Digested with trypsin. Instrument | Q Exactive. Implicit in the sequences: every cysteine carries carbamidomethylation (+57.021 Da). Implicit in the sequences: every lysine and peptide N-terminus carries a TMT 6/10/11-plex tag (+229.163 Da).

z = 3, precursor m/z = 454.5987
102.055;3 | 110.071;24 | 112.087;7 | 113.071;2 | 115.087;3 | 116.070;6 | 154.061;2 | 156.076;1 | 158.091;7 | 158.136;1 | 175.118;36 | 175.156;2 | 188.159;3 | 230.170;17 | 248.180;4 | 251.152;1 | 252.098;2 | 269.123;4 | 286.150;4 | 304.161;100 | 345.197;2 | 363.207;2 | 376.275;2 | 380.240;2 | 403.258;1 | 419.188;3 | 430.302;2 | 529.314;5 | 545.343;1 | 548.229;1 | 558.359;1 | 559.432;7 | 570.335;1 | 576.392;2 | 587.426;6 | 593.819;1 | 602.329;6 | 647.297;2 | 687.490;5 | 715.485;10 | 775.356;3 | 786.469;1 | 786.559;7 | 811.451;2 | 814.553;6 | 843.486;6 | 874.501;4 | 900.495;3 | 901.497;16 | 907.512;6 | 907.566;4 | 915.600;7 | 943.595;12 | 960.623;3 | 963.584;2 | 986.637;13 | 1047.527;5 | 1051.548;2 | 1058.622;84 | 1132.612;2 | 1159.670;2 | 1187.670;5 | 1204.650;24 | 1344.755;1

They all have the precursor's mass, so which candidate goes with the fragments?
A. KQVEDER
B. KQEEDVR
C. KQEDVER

A, sequence KQVEDER.

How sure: very strong
Ions assigned: 102.055 (imm(E)), 112.087 (imm(R-NH3)), 158.091 (y1-NH3), 175.118 (y1), 230.170 (intact tag), 286.150 (y2-H2O), 304.161 (y2), 419.188 (y3), 548.229 (y4), 559.432 (a1), 587.426 (b1), 647.297 (y5), 687.490 (a2), 715.485 (b2), 775.356 (y6), 786.559 (a3), 814.553 (b3), 915.600 (a4), 943.595 (b4), 1058.622 (b5), 1159.670 (a6), 1187.670 (b6)